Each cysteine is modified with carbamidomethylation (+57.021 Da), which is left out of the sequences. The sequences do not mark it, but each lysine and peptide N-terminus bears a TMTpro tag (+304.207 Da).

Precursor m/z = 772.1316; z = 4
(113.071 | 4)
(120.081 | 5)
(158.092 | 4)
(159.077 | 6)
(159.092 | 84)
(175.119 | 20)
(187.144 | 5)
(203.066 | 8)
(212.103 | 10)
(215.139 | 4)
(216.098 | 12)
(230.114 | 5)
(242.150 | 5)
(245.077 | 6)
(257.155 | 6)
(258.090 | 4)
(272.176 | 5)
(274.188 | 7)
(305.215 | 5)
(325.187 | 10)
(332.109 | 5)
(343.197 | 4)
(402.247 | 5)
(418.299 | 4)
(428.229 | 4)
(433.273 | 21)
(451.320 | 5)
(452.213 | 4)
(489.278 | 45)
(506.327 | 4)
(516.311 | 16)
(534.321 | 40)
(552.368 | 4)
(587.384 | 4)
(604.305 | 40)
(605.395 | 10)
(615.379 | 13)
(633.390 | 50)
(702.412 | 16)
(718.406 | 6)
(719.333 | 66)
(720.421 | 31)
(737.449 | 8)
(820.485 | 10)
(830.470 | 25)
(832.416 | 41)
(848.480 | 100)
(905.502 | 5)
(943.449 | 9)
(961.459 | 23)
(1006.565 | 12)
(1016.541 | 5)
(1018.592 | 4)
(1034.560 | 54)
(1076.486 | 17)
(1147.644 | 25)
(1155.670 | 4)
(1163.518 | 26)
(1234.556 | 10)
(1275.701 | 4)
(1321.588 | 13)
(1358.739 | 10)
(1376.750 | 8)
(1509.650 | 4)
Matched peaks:
* 175.119 = y1+
* 274.188 = y2+
* 402.247 = y3+
* 489.278 = y4+
* 604.305 = y5+
* 719.333 = y6+
* 832.416 = y7+
* 961.459 = y8+
* 1076.486 = y9+
* 1163.518 = y10+
* 1234.556 = y11+
* 1321.588 = y12+
* 1509.650 = y14+
* 433.273 = b1+
* 534.321 = b2+
* 633.390 = b3+
* 720.421 = b4+
* 848.480 = b5+
* 1034.560 = b6+
* 1147.644 = b7+
* 1275.701 = b8+
* 1376.750 = b9+
* 158.092 = y1-NH3+
* 943.449 = y8-H2O+
* 516.311 = b2-H2O+
* 615.379 = b3-H2O+
* 702.412 = b4-H2O+
* 830.470 = b5-H2O+
* 1016.541 = b6-H2O+
* 1358.739 = b9-H2O+
* 506.327 = a2+
* 605.395 = a3+
* 820.485 = a5+
* 1006.565 = a6+
* 159.077 = internal SA
* 187.144 = internal TL-CO
* 203.066 = internal SD
* 212.103 = internal QT-H2O
* 215.139 = internal TL
* 216.098 = internal SQ
* 230.114 = internal QT
* 242.150 = internal LQ
* 245.077 = internal DE
* 325.187 = internal LQT-H2O
* 332.109 = internal SDE
* 343.197 = internal LQT
* 428.229 = internal QWL
* 159.092 = W immonium
* 305.215 = whole tag
First choice: QTVSQWLQTLSGMSASDELDDSQVR
Reliability: secure
Lower-ranked matches: none found
Molecular formula: C123[13C]7H210N34[15N]2O48S; Cleavages seen: 22 of 24; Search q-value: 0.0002; Precursor neutral mass: 3084.497 Da; Stretches of unproven order: L10-S11, G12-M13

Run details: The biological source of the sample is Rattus norvegicus. Conditions of this sample: material: hippocampus; time: aged (70 weeks old at start); tmt mix: ethanol gavage and water gavage rats; fraction: 12. Enzyme: trypsin. Spectra from Q Exactive HF.